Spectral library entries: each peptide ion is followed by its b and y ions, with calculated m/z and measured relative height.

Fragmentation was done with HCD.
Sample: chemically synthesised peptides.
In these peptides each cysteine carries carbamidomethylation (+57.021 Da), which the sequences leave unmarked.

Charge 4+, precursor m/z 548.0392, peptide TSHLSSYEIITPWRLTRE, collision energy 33
(148.0604, 106) <y1>
(319.8470, 32) <y7^3>
(326.1459, 84) <b3>
(430.7405, 11) <y6^2>
(439.2299, 96) <b4>
(453.2036, 27) <b8^2>
(479.2669, 325) <y7^2>
(518.2933, 24) <y4>
(526.2620, 63) <b5>
(529.7907, 564) <y8^2>
(586.3328, 999) <y9^2>
(613.2940, 79) <b6>
(642.8748, 720) <y10^2>
(667.6899, 14) <y16^3>
(707.3961, 415) <y11^2>
(776.3574, 81) <b7>
(788.9277, 21) <y12^2>
(905.4000, 183) <b8>
(1018.4840, 35) <b9>

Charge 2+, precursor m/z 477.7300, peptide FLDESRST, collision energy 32
(120.0655, 40) <y1>
(261.1598, 65) <b2>
(363.1987, 6) <y3>
(376.1867, 22) <b3>
(404.1958, 7) <y7^2>
(450.2307, 176) <y4>
(579.2733, 208) <y5>
(694.3002, 999) <y6>
(807.3843, 227) <y7>

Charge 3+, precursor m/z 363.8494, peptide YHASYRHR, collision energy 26
(175.1190, 327) <y1>
(301.1295, 253) <b2>
(312.1779, 57) <y2>
(316.1748, 60) <y4^2>
(359.6908, 72) <y5^2>
(395.2094, 999) <y6^2>
(458.2146, 23) <b7^2>
(463.7388, 530) <y7^2>